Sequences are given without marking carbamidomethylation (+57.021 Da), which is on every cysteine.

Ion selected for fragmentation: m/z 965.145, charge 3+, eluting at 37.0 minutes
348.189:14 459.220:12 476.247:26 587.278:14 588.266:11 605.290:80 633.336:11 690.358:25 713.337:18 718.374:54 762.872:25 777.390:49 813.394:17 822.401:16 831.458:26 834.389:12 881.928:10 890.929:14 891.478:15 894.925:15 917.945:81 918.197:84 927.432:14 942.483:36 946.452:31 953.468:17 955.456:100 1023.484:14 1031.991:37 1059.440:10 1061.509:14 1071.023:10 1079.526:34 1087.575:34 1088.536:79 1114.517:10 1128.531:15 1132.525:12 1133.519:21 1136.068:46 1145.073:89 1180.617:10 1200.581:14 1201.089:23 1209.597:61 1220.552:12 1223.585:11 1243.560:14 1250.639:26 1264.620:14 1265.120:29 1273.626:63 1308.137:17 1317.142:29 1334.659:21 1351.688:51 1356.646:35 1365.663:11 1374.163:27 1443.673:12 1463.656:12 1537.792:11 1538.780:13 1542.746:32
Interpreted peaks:
348.189 → y3
476.247 → y4
605.290 → y5
718.374 → y6
831.458 → y7
1087.575 → y9
1250.639 → y10
1351.688 → y11
1537.792 → y13
1128.531 → b10
1243.560 → b11
1356.646 → b12
1443.673 → b13
1542.746 → b14
822.401 → b15 2+
1031.991 → b18 2+
1088.536 → b19 2+
1145.073 → b20 2+
1209.597 → b21 2+
1273.626 → b22 2+
1317.142 → b23 2+
1374.163 → b24 2+
459.220 → y4-NH3
587.278 → y5-H2O
588.266 → y5-NH3
1334.659 → y11-NH3
713.337 → b13-H2O 2+
762.872 → b14-H2O 2+
813.394 → b15-H2O 2+
894.925 → b16-H2O 2+
1023.484 → b18-NH3 2+
1079.526 → b19-H2O 2+
1136.068 → b20-H2O 2+
1200.581 → b21-H2O 2+
1201.089 → b21-NH3 2+
1264.620 → b22-H2O 2+
1265.120 → b22-NH3 2+
1308.137 → b23-H2O 2+
Peptide: AILYHNTEGEDISVTYQQLIEQSNK - very high, 99%
Modified residues: none | Formula: C126H197N33O45 | Bond coverage: 14 of 24 | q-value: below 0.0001 | Neutral mass: 2892.413 Da | Order not shown by the fragments: A1-E10

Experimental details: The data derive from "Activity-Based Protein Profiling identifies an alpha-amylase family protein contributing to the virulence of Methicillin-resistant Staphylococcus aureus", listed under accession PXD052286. Material from Staphylococcus aureus was analysed. Conditions of this sample: strain: USA300 JE2; material: cells; medium: tryptic soy agar with 100 mM MgCl2; time: 24 h growth; extract: streptavidin enrichment of probe-labelled proteins. Digested with trypsin. Measured on LTQ Orbitrap (CID).